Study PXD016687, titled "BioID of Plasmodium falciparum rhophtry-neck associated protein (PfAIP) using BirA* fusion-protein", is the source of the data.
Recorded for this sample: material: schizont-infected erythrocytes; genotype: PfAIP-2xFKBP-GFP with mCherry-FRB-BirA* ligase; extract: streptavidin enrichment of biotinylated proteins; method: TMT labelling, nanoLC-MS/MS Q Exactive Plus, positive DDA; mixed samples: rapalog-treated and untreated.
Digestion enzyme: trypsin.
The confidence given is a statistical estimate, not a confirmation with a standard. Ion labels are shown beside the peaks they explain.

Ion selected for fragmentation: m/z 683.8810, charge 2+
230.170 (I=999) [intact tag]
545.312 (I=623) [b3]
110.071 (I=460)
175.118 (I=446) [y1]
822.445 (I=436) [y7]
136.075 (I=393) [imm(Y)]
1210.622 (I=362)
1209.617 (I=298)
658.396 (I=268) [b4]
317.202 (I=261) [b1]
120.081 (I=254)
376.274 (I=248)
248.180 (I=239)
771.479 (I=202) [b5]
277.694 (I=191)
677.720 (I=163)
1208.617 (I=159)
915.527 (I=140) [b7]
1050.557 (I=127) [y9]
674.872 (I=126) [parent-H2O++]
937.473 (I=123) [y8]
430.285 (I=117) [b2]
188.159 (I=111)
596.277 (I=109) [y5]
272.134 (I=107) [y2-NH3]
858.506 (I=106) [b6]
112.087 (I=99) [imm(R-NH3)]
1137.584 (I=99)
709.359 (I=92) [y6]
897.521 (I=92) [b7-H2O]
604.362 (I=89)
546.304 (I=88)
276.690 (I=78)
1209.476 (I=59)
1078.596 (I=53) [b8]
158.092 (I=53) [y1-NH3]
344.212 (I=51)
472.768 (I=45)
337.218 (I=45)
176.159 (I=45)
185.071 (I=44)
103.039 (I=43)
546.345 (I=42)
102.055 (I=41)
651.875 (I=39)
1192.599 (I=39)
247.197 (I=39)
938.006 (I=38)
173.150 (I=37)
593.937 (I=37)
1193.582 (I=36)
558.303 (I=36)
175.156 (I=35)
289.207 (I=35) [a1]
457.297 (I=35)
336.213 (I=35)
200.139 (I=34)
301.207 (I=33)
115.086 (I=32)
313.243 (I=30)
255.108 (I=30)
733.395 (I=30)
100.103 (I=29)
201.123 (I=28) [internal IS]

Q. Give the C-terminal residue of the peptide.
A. The residue is arginine (R).

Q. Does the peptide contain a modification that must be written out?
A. Yes, the peptide carries a TMT 6/10/11-plex tag on the N-terminus.

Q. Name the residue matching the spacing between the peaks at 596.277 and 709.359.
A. The peaks are 113.082 apart, matching leucine or isoleucine (L/I) with residue mass 113.084.

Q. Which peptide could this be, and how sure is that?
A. [+229.1629]-SLDIISGYNR
Estimated confidence: 0.99